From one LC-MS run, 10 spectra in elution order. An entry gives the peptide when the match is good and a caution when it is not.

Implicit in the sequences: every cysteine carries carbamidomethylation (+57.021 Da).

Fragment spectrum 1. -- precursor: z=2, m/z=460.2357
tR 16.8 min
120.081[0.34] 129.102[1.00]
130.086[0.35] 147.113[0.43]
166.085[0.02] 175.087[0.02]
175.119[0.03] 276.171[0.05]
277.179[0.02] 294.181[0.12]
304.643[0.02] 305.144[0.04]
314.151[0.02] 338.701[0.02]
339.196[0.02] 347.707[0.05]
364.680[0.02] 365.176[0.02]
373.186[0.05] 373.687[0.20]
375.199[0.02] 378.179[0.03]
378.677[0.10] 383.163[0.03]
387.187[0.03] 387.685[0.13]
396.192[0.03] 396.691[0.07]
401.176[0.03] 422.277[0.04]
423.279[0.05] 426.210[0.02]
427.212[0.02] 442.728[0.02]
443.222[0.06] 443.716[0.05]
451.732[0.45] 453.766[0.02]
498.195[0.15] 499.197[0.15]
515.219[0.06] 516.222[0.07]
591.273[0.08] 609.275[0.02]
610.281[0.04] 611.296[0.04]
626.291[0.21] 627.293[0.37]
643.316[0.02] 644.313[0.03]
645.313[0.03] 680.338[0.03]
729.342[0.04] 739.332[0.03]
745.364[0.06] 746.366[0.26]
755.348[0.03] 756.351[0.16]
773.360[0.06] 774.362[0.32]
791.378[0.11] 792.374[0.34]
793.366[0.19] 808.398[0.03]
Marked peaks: -
Peptide call: none found

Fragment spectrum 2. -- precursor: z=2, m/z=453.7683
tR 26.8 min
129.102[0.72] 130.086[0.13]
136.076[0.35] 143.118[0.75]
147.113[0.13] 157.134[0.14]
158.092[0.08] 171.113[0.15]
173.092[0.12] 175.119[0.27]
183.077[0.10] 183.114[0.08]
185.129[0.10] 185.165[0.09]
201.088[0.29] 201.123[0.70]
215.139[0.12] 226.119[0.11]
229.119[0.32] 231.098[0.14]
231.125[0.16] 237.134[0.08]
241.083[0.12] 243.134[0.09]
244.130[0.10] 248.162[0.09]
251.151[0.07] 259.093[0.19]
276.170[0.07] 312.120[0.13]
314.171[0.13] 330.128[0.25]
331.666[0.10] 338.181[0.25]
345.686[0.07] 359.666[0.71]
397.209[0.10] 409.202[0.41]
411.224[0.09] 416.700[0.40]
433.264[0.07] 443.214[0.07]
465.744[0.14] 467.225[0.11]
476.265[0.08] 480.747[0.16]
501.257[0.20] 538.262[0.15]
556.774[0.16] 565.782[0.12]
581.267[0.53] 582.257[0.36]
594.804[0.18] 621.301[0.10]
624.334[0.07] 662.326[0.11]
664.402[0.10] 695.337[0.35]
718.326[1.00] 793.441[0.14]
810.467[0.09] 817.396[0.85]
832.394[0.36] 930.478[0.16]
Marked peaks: -
Peptide call: no reliable match

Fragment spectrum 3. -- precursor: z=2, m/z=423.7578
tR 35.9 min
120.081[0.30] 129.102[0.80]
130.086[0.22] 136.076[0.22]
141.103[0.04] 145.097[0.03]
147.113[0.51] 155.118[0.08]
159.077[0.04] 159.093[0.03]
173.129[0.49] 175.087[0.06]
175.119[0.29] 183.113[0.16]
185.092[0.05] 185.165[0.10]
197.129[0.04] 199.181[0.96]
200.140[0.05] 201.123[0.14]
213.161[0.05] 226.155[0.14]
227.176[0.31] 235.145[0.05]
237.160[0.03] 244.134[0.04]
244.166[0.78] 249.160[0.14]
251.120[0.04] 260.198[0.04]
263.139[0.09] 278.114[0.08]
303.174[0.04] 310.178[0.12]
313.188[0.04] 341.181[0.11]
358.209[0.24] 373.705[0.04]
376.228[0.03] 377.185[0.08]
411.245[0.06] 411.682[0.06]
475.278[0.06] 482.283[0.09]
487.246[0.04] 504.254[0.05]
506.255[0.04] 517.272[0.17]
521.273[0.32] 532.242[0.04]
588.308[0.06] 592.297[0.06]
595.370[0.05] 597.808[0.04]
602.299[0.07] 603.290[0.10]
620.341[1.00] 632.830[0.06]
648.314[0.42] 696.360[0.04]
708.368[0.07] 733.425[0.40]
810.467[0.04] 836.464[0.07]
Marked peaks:
- y1+ +K, 147.113
- y2+ +P, 244.166
- y3+ +N, 358.209
- y4+ +Y, 521.273
- y5+ +V, 620.341
- y6+ +L, 733.425
- b2+ +LL, 227.176
- y1-H2O+, 129.102
- y1-NH3+, 130.086
- y2-H2O+, 226.155
- y3-NH3+, 341.181
- a2+, 199.181
- internal LV-CO, 185.165
- internal LV, 213.161
- internal VY-CO, 235.145
- internal VY, 263.139
- internal YN, 278.114
- imm(Y), 136.076
Peptide call: LLVYNPK
Reliability: 0.98

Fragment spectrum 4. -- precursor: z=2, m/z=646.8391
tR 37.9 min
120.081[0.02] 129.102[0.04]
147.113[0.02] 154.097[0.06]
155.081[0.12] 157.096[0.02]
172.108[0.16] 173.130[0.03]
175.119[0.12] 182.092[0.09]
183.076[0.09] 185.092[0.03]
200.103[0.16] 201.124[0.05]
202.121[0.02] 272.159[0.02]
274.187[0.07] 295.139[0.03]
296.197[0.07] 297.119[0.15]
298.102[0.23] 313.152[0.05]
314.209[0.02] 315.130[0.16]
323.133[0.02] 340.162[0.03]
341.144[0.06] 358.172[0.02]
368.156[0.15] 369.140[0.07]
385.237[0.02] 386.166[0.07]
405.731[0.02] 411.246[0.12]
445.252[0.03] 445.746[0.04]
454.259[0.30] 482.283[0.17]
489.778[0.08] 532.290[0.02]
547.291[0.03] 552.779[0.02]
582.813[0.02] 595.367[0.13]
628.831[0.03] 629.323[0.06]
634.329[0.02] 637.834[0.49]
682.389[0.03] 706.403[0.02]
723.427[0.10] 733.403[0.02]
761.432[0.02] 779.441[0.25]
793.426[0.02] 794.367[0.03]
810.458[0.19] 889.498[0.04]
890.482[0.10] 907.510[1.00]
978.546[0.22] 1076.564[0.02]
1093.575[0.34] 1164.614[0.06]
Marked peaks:
- y1+ +R, 175.119
- y8+, 978.546
- y8++, 489.778
- y9+ +D, 1093.575
- y9++, 547.291
- y10+ +A, 1164.614
- y10++, 582.813
- b3+ +GAA, 200.103
- b4+ +D, 315.130
- b3-H2O+, 182.092
- b4-H2O+, 297.119
- a3+, 172.108
- precursor-H2O++, 637.834
- imm(F), 120.081
Peptide call: GAADRVKESFGR
Reliability: 0.25
Runners-up: other, probability 0.75

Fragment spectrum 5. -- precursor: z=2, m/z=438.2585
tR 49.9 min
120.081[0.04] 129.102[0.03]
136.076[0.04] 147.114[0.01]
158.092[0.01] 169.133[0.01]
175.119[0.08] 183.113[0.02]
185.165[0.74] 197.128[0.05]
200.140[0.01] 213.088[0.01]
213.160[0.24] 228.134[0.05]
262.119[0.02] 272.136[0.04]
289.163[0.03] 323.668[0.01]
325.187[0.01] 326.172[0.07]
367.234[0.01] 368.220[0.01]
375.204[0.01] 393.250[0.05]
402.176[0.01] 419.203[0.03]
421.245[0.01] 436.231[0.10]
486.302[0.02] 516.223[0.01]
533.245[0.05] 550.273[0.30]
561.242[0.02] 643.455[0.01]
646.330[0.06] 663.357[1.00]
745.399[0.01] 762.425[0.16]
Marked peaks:
- y1+ +R, 175.119
- y2+ +N, 289.163
- y3+ +F, 436.231
- y4+ +N, 550.273
- y5+ +L, 663.357
- y6+ +V, 762.425
- b2+ +LV, 213.160
- y1-NH3+, 158.092
- y2-NH3+, 272.136
- y3-NH3+, 419.203
- y4-NH3+, 533.245
- y5-NH3+, 646.330
- y5-NH3++, 323.668
- y6-NH3+, 745.399
- a2+, 185.165
- internal LN-CO, 200.140
- internal LN, 228.134
- internal NF, 262.119
- internal LNF, 375.204
- imm(F), 120.081
Peptide call: LVLNFNR
Reliability: 0.98

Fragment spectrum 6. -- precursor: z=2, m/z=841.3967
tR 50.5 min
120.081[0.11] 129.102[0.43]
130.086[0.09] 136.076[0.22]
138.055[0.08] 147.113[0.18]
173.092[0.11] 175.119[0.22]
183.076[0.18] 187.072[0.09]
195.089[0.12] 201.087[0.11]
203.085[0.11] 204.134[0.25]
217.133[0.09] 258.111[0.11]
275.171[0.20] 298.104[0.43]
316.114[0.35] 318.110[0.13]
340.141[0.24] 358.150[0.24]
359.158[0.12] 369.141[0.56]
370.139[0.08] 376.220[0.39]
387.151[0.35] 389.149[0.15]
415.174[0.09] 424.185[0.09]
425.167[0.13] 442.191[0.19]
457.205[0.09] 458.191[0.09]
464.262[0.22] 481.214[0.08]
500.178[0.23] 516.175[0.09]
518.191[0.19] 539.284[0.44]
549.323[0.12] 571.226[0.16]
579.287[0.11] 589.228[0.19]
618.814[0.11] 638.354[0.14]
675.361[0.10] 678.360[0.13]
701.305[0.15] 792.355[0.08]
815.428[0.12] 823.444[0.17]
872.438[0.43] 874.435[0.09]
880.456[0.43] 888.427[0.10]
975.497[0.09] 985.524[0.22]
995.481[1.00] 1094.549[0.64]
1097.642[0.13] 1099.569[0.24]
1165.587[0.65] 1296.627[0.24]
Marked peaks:
- y1+ +K, 147.113
- y2+ +G, 204.134
- y3+ +A, 275.171
- y4+ +T, 376.220
- y5+ +Y, 539.284
- y7+ +LY, 815.428
- b2+ +GH, 195.089
- y1-H2O+, 129.102
- y1-NH3+, 130.086
- imm(Y), 136.076
Peptide call: GHQCRNNLYYTAGK
Reliability: 0.90

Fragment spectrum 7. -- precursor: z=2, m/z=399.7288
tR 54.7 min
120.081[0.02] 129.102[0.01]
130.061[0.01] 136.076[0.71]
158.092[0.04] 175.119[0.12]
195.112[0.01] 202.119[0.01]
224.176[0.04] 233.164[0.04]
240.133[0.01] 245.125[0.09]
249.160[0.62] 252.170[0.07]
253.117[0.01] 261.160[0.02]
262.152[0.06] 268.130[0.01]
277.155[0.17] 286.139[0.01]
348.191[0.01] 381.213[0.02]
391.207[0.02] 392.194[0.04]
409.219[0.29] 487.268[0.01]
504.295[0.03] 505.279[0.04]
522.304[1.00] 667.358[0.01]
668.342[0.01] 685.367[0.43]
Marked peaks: -
Peptide call: not identified

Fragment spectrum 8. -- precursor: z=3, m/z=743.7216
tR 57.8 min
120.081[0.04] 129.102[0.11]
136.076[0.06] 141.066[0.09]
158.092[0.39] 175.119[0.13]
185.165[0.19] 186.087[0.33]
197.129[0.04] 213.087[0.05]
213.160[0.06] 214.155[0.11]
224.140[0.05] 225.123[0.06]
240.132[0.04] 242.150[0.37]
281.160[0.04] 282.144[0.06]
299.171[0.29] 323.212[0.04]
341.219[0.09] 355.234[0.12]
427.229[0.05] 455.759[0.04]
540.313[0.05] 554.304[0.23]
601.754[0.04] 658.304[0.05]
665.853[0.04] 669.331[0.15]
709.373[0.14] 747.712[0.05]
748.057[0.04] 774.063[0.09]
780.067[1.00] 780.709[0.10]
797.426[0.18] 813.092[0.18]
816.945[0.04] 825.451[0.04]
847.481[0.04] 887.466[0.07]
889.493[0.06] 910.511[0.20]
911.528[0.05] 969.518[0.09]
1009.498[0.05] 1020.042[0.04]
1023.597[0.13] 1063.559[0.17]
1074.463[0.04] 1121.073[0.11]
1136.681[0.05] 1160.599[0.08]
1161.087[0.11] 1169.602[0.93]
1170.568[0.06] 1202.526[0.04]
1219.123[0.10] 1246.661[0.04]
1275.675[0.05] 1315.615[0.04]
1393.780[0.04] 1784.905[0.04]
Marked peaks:
- y1+ +R, 175.119
- y7+, 847.481
- y11+, 1246.661
- b2+ +LV, 213.160
- y1-NH3+, 158.092
- a2+, 185.165
- imm(Y), 136.076
Peptide call: LVGEQEVEVGNDIYGNPIKR
Reliability: 0.40
Runners-up: other, probability 0.60

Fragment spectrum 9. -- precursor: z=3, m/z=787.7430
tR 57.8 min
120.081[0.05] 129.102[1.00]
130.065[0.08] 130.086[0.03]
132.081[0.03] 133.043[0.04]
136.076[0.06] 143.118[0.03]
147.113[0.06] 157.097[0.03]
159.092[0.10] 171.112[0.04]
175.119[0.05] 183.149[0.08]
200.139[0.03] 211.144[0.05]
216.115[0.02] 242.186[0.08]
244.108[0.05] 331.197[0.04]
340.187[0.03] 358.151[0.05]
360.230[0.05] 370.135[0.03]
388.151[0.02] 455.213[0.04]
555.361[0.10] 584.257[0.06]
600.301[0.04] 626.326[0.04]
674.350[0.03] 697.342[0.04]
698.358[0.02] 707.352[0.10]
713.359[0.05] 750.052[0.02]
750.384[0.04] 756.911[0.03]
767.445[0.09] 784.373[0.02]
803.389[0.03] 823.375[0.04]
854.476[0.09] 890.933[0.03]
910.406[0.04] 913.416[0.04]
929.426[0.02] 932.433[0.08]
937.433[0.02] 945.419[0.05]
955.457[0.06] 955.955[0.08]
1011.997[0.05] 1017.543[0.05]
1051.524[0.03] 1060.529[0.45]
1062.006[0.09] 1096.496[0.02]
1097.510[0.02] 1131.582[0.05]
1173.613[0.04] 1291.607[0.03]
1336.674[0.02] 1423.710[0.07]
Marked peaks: -
Peptide call: no peptide assigned

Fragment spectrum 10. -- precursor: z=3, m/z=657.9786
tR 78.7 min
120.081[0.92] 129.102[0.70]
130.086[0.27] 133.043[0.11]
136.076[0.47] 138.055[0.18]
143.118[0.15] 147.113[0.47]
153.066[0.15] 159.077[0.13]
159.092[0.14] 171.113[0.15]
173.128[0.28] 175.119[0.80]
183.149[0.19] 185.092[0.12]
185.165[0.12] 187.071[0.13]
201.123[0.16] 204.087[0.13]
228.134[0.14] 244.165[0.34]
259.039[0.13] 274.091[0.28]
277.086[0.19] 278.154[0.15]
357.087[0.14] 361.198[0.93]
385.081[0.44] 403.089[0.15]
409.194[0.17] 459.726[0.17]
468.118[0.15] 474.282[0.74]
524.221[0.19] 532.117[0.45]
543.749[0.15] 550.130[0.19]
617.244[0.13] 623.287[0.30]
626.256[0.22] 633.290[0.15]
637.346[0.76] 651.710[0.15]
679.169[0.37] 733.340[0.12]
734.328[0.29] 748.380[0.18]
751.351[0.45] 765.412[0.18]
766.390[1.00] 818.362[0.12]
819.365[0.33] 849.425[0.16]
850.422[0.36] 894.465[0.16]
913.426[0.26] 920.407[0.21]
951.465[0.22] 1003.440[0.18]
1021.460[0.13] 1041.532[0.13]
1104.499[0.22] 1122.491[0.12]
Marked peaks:
- y1+ +K, 147.113
- y5+, 633.290
- y6+ +T, 734.328
- y7+ +W, 920.407
- y9+ +SP, 1104.499
- b15++, 913.426
- y1-H2O+, 129.102
- y1-NH3+, 130.086
- y9-H2O++, 543.749
- b7-H2O+, 850.422
- imm(F), 120.081
- imm(Y), 136.076
- imm(W), 159.092
Peptide call: YARTQFTSPWTENNEK
Reliability: 0.70
Runners-up: other, probability 0.30

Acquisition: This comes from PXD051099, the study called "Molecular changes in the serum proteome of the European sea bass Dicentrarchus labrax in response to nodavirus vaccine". The sample was sourced from Dicentrarchus labrax. Sample conditions: material: blood serum. Digestion of the proteins employed trypsin. Recorded on Orbitrap Exploris 480.